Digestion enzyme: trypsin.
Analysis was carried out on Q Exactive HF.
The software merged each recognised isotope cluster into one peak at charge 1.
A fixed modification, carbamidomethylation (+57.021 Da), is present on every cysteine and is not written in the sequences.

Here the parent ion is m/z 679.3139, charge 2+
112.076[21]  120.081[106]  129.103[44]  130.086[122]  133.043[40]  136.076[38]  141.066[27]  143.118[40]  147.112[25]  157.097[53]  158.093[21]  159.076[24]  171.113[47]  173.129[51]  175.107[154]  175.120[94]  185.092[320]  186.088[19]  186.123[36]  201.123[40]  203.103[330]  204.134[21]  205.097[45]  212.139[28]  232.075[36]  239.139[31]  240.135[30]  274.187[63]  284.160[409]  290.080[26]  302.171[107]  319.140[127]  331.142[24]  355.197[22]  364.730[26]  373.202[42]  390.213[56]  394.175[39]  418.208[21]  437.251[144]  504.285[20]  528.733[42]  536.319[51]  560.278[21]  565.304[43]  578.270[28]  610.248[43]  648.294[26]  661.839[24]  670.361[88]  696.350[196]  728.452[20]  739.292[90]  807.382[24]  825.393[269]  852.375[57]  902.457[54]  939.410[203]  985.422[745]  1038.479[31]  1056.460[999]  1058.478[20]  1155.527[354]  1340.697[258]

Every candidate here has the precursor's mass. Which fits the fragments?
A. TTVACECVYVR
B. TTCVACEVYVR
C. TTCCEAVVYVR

Best fit: A
b and y ions matched: 13 for A, 8 for B and 7 for C.

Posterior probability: 99%
Labelled peaks: 133.043 is immonium C(cam), 136.076 is immonium Y, 143.118 is int. VA-CO, 158.093 is y1-NH3, 171.113 is int. VA, 173.129 is int. TV-CO, 175.107 is a2, 175.120 is y1, 185.092 is b2-H2O, 201.123 is int. TV, 203.103 is b2, 232.075 is int. AC, 274.187 is y2, 284.160 is b3-H2O, 290.080 is int. CE, 302.171 is b3, 331.142 is int. VAC, 355.197 is b4-H2O, 437.251 is y3, 528.733 is y8++, 536.319 is y4, 578.270 is y9++, 696.350 is y5, 807.382 is y6-H2O, 825.393 is y6, 985.422 is y7, 1056.460 is y8, 1155.527 is y9